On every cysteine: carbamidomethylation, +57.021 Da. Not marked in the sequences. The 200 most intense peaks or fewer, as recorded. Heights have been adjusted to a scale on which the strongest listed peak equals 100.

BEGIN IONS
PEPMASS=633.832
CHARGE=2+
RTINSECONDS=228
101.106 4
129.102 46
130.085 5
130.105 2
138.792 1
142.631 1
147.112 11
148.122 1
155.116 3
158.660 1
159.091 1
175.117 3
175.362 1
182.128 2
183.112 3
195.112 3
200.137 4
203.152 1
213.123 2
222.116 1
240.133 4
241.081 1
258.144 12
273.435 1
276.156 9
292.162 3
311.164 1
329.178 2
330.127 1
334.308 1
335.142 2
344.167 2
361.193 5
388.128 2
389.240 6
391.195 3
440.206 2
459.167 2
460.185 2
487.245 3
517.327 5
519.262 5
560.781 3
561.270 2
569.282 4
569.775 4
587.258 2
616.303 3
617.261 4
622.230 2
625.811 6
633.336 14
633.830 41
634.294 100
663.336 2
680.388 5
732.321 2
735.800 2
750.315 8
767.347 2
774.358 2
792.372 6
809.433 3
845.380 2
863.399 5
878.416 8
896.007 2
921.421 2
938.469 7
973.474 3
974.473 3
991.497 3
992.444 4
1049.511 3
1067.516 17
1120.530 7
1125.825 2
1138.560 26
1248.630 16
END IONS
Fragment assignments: y1 at 147.112, y2 at 276.156, y3 at 389.240, y4 at 517.327, y5 at 680.388, y6 at 809.433, y7 at 938.469, y8 at 1067.516, y9 at 1138.560, y9^2 at 569.775, b2 at 200.137, b3 at 329.178, b5 at 587.258, b6 at 750.315, b7 at 878.416, b8 at 991.497, b9 at 1120.530, b9^2 at 560.781, y1-H2O at 129.102, y1-NH3 at 130.085, y2-H2O at 258.144, y8-H2O at 1049.511, y9-NH3^2 at 561.270, b2-H2O at 182.128, b2-NH3 at 183.112, b3-H2O at 311.164, b4-H2O at 440.206, b6-H2O at 732.321, b8-H2O at 973.474, b8-NH3 at 974.473, b8-H2O^2 at 487.245, a1 at 101.106, int. YK at 292.162, int. AEE at 330.127, int. EEE at 388.128, int. AEEE at 459.167, y1-H2O isotope at 130.105
Proposed peptides:
1. KAEEEYKLEK (high)
Modifications: none; Chemical formula: C56H91N13O20; Share of listed intensity explained: 47%; Backbone bonds with an ion: 9 of 9; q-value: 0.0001; Order not fixed by the main ion series: none

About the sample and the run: Digestion was done with trypsin. Spectrometer: Orbitrap Fusion Lumos.